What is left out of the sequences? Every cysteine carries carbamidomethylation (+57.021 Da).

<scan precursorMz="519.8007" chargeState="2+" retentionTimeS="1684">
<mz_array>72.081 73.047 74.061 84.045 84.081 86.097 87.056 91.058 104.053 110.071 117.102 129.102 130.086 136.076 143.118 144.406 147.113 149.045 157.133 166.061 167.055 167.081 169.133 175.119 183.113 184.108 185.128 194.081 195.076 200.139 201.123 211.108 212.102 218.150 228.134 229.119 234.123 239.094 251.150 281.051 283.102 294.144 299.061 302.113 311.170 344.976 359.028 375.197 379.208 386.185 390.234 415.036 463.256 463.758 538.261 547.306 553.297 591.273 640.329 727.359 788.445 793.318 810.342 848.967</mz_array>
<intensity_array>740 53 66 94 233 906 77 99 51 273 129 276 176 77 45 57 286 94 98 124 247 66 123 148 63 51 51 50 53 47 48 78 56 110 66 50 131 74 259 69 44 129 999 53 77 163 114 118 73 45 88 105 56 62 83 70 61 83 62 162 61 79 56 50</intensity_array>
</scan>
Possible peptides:
- LHQISLEAK (almost certain)
Mods: none
Molecular formula: C46H79N13O14
Calculated mass: 1037.5869 Da
Share of listed intensity explained: 35%
Cleavages seen: 6 of 8
Species: Sparus aurata
Precursor neutral mass: 1037.587 Da
Fragment ions: 147.113 is y1, 218.150 is y2, 547.306 is y5, 788.445 is y7, 463.256 is y8^2, 251.150 is b2, 379.208 is b3, 129.102 is y1-H2O, 130.086 is y1-NH3, 200.139 is y2-H2O, 201.123 is y2-NH3, 84.045 is E-H2O immonium, 84.081 is K-NH3 immonium, 86.097 is L/I immonium, 110.071 is H immonium, 463.758 is y8^2 13C
Likely co-fragmented peptide: NPVSSYSGVK (2+, m/z 519.27): 212.102 is b2, 311.170 is b3, 390.234 is y4, 553.297 is y5, 640.329 is y6, 727.359 is y7

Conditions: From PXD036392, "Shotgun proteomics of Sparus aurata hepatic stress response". The sample was obtained from Sparus aurata. The enzyme used for digestion was trypsin. Acquisition instrument: Q Exactive.